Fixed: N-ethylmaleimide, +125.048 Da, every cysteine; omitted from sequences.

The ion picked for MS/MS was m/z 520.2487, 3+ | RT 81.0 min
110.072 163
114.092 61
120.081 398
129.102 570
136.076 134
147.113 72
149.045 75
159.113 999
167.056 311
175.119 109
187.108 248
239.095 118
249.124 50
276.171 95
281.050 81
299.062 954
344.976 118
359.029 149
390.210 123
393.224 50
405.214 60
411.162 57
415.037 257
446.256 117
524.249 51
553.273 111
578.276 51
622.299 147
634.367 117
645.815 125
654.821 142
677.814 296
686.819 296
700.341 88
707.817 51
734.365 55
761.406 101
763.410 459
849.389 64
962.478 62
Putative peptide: SVESGHLDGVFM(ox)HK - 99%
Formula: C67H103N19O22S; Mass error: -0.2 ppm; Intensity explained: 48%; Bonds covered: 7 of 13; Residues whose order the peaks leave open: S1-V2, S4-H6, G9-V10, F11-H13
Peak labels: imm H 110.072, imm F 120.081, y1-18 129.102, y1 147.113, a2 159.113, b2 187.108, internal ESGH 411.162, y4 578.276, y11^2 622.299, y12-64^2 654.821, y12-18^2 677.814, y12^2 686.819, y6 734.365, y7 849.389, y8 962.478

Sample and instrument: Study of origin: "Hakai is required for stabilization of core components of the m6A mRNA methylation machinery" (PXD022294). Sample: Drosophila melanogaster. Digested with trypsin. Setup: Q Exactive Plus, HCD.